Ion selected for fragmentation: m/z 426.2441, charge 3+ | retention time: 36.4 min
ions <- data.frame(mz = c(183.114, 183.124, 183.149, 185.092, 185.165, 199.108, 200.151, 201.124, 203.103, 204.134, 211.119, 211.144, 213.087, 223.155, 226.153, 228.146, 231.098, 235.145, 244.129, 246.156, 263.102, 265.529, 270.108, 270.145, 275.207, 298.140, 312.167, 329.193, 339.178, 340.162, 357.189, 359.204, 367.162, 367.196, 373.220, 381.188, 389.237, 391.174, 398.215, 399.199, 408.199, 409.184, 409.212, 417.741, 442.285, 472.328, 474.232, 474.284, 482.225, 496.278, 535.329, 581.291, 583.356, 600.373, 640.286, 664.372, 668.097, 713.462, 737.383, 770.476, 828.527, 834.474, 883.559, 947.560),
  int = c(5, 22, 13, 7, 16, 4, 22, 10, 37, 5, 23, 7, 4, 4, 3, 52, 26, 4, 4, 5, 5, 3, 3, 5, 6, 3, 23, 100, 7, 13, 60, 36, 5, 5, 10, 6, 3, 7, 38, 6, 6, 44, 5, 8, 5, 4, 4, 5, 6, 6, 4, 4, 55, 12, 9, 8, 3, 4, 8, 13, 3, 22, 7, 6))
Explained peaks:
* 275.207 = y2
* 535.329 = y4
* 664.372 = y5
* 834.474 = y7
* 417.741 = y7(2+)
* 947.560 = y8
* 474.284 = y8(2+)
* 231.098 = b2
* 600.373 = y5-CH4SO
* 770.476 = y7-CH4SO
* 883.559 = y8-CH4SO
* 442.285 = y8-CH4SO(2+)
* 213.087 = b2-H2O
* 203.103 = a2
Possible sequences:
- TEVLGLEM[Oxidation]LKK (confidence 90%)
Elemental formula: C56H101N13O18S
Monoisotopic mass: 1275.7108 Da
Error: -0.3 ppm
Explained intensity: 19%
Cleavages seen: 6 of 10
Organism: Chlorobaculum tepidum
Stretches of unproven order: T1-E2, G5-L6, M8-L9

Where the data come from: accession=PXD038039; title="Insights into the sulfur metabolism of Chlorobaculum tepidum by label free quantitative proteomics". Source organism: Chlorobaculum tepidum TLS. Enzyme: trypsin. The fragments were produced by HCD.